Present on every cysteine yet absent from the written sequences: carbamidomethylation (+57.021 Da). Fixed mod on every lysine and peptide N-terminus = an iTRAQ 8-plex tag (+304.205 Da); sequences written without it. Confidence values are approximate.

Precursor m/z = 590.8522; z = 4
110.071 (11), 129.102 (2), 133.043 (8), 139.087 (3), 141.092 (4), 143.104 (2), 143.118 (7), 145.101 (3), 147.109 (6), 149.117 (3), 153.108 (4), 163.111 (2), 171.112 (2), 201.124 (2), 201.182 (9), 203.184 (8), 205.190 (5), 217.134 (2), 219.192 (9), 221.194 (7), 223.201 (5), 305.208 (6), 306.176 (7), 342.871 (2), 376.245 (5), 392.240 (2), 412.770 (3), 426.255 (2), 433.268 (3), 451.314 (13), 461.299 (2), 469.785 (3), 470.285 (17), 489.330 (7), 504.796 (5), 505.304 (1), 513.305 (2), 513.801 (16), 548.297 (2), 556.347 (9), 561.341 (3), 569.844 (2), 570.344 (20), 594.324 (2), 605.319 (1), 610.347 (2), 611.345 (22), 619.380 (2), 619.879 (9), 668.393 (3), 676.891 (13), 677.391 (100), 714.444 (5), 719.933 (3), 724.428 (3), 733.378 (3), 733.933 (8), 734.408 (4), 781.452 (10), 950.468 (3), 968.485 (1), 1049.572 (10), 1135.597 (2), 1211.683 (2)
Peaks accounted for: C(cam) immonium 133.04; internal IG-CO 143.12; internal IG 171.11; internal SL 201.12; whole tag 305.21; y2²⁺ 306.18; b1 392.24; b2²⁺ 412.77; y1 451.31; b3²⁺ 470.29; b4-H2O²⁺ 504.80; b4²⁺ 513.80; b5-H2O²⁺ 561.34; b5²⁺ 570.34; y2-NH3 594.32; y2 611.35; b6²⁺ 619.88; b7-H2O²⁺ 668.39; b7²⁺ 677.39; y3 724.43; b8²⁺ 733.93; y4 781.45
Proposed peptide: SKDSLVDIIGICK [0.99]
Precursor mass error: -4.9 ppm | Matched intensity: 60% | From protein: Replication protein A subunit (RPA1, A0A452G6Q8) | Residues: 313-325 | Organism: Capra hircus | Neutral mass: 2359.380 Da

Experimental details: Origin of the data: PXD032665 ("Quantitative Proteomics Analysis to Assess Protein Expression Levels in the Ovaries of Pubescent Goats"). Sample origin: Capra hircus. The sample: strain: Anhui white goat; material: ovary; itraq mix: prepubertal and pubertal ovaries. The peptides result from digestion with trypsin. Instrument = Q Exactive HF.